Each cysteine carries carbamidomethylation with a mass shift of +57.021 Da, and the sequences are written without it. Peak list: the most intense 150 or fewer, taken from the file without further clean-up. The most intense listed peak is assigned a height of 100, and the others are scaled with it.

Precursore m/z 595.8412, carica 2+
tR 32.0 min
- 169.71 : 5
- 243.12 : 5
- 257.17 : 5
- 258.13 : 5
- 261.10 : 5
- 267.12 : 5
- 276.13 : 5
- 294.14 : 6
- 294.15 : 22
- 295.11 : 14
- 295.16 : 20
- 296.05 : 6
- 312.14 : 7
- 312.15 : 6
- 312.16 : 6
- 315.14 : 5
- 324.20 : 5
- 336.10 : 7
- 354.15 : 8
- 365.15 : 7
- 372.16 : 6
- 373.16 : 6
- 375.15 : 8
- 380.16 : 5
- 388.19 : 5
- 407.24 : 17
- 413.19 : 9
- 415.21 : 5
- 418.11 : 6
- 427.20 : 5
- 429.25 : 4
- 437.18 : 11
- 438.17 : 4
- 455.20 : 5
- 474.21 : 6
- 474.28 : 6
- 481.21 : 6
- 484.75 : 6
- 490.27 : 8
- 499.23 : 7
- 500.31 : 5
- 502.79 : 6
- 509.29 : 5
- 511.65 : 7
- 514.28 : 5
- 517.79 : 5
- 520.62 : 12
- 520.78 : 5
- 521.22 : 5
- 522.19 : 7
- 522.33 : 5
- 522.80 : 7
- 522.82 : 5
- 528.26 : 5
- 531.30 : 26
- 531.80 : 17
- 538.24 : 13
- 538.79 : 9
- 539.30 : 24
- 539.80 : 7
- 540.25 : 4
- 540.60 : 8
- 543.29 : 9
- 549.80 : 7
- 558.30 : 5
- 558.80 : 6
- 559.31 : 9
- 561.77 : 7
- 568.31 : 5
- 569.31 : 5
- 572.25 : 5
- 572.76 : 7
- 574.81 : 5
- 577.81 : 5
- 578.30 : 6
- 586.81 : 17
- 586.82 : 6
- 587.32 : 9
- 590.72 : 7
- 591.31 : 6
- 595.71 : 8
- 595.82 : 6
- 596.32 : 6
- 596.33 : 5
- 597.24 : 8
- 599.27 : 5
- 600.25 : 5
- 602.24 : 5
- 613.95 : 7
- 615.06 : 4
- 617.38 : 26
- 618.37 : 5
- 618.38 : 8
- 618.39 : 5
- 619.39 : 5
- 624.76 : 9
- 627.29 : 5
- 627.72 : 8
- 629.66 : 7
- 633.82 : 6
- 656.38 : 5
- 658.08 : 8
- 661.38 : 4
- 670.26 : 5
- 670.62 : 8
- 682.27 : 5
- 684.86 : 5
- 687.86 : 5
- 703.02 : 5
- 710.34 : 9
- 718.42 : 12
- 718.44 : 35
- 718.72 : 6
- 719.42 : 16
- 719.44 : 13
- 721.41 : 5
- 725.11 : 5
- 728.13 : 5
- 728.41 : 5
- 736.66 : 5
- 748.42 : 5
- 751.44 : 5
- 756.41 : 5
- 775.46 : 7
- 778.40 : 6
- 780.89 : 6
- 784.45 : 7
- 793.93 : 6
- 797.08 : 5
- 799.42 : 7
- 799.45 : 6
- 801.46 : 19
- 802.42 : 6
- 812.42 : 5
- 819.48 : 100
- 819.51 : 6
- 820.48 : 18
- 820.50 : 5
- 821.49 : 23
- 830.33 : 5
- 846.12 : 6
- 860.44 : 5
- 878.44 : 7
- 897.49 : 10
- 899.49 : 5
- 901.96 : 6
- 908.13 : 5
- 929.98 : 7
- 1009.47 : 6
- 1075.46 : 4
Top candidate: [Acetyl]-SK[GG]TTPLLFK [99%]
PTMs: acetylation on the N-terminus and a diglycine remnant of ubiquitin on K2; Calculated monoisotopic mass: 1189.6707 Da; Mass error: -2.4 ppm; Bond coverage: 6 of 8; Source protein: 40S small subunit ribosomal protein uS7 (A0A7L5NXW3); Precursor neutral mass: 1189.668 Da
What each peak is: 294.15 y2, 407.24 y3, 617.38 y5, 718.44 y6, 819.48 y7, 531.30 y8²⁺, 372.16 b2, 784.45 b6, 897.49 b7, 276.13 y2-H2O, 801.46 y7-H2O, 354.15 b2-H2O, 455.20 b3-H2O, 586.81 prec-H2O²⁺, 618.37 y5 iso1

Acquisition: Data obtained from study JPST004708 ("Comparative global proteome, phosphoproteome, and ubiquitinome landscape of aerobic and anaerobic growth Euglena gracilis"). The sample was obtained from Euglena gracilis. The sample: strain: NIES-48; material: cells; treatment: anaerobic (sealed, dark, no shaking, 2 days); medium: nitrogen-free modified Cramer-Myers medium pH 3.5; extract: K-epsilon-GG ubiquitin remnant peptide enrichment; method: timsTOF HT, 60 min gradient, DDA. For digestion, trypsin was used. MS2 resolution: low (0.5 m/z tolerance).